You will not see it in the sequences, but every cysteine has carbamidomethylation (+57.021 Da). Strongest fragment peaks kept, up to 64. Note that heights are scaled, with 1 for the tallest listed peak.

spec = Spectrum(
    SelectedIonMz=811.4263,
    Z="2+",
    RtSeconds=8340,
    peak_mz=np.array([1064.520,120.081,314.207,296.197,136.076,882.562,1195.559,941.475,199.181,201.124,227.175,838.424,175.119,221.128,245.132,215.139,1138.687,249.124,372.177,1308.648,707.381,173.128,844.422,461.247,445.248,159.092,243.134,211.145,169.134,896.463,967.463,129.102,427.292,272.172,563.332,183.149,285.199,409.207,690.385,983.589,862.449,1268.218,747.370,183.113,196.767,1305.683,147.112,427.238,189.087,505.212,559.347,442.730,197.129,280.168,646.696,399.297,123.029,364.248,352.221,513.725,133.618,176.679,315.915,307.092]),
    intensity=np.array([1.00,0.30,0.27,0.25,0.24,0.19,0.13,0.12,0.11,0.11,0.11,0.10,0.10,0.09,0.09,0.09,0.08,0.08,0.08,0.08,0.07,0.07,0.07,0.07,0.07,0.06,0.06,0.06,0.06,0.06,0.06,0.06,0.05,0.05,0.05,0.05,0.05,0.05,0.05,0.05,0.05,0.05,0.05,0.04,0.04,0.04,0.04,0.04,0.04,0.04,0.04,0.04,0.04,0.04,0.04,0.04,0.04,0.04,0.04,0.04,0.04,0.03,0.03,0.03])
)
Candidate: ISLLMPEMFVAGSAR (prob. 0.99)
Mods: none
Formula: C72H120N18O20S2
Calculated monoisotopic mass: 1620.8368 Da
Precursor error: +0.8 ppm
Share of listed intensity explained: 55%
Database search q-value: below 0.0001
Source protein: Alpha-2-macroglobulin (LOC127362918, A0A8P4G962)
Precursor neutral mass: 1620.838 Da
Annotated peaks:
| m/z | ion |
|---|---|
| 120.081 | imm(F) |
| 173.128 | a2+ |
| 175.119 | y1+ |
| 183.113 | b2-H2O+ |
| 199.181 | internal LL-CO |
| 201.124 | b2+ |
| 227.175 | internal LL |
| 245.132 | internal LM |
| 296.197 | b3-H2O+ |
| 314.207 | b3+ |
| 399.297 | a4+ |
| 427.292 | b4+ |
| 445.248 | internal SLLM |
| 461.247 | y5+ |
| 505.212 | internal PEMF |
| 707.381 | y7+ |
| 838.424 | y8+ |
| 967.463 | y9+ |
| 1064.520 | y10+ |
| 1195.559 | y11+ |
| 1308.648 | y12+ |

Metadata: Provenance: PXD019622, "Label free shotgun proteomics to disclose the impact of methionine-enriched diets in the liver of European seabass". The sample material stems from Dicentrarchus labrax. Recorded for this sample: material: liver; time: 85 days of feeding. For digestion, trypsin was used. The peptides were measured on Q Exactive.